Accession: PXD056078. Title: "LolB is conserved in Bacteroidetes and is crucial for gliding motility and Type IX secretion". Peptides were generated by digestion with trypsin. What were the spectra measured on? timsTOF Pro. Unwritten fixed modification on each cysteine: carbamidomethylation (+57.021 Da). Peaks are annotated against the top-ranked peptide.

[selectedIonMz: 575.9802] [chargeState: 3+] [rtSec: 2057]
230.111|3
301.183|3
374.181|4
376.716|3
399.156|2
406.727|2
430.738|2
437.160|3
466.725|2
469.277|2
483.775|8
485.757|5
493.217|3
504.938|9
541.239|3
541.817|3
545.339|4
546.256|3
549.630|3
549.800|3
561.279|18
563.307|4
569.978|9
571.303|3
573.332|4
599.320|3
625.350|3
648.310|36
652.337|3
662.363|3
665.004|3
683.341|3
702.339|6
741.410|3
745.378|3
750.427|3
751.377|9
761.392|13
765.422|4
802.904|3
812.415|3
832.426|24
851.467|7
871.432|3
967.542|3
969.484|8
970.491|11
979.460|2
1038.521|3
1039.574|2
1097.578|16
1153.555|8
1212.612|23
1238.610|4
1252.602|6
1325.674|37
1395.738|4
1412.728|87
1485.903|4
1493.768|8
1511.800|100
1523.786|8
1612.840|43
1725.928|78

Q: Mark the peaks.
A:
- 561.279: y4
- 648.310: y5 +S
- 761.392: y6 +I
- 832.426: y7 +A
- 969.484: y8 +H
- 1097.578: y9 +K
- 1212.612: y10 +D
- 1325.674: y11 +L
- 1412.728: y12 +S
- 1511.800: y13 +V
- 1612.840: y14 +T
- 1493.768: y13-H2O
- 569.978: precursor-H2O^3
- 1725.928: precursor

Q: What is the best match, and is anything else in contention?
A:
1) LTVSLDKHAISWAER - high